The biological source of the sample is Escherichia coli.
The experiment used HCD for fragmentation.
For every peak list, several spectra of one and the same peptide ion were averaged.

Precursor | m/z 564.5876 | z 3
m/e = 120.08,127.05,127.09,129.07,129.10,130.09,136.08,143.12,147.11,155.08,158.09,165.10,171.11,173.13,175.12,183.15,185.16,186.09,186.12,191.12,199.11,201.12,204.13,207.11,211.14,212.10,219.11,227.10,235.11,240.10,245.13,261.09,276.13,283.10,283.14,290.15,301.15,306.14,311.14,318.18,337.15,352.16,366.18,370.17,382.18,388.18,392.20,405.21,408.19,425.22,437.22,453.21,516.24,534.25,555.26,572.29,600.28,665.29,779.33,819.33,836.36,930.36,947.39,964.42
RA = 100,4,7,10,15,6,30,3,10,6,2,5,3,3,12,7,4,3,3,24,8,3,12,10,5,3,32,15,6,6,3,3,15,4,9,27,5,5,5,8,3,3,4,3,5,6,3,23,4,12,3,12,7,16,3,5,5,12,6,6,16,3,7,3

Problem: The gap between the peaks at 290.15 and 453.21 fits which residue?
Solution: Delta = 163.06; match: tyrosine (Y) (residue mass 163.06).

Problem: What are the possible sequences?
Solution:
- FAAYFQQGNMESNGK | 0.99

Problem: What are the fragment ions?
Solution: {"F immonium": 120.08, "b2": 219.11, "Y immonium": 136.08, "b3": 290.15, "a2": 191.12, "y4": 405.21, "y8": 836.36, "y5": 534.25, "y1-H2O": 129.10, "FQ internal": 276.13, "a4": 425.22, "y6": 665.29, "b4": 453.21, "y2": 204.13, "y1": 147.11, "AY-CO internal": 207.11, "YF-CO internal": 283.14, "y3": 318.18, "y5-H2O": 516.24, "y9-NH3": 947.39, "AY internal": 235.11, "y1-NH3": 130.09, "y8-NH3": 819.33, "y7": 779.33, "y4-NH3": 388.18, "AAY internal": 306.14, "b5": 600.28, "a5": 572.29, "YF internal": 311.14, "y3-NH3": 301.15, "AYF internal": 382.18, "y9": 964.42, "y2-H2O": 186.12, "ME internal": 261.09, "QG internal": 186.09, "QG-CO internal": 158.09}

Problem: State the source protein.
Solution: Glucose-6-phosphate isomerase (pgi, P0A6T1), residues 345 to 359.

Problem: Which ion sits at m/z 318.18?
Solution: m/z 318.18: y3, the last 3 residues (NGK), charge 1+.

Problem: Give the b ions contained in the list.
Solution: b2, b3, b4 and b5.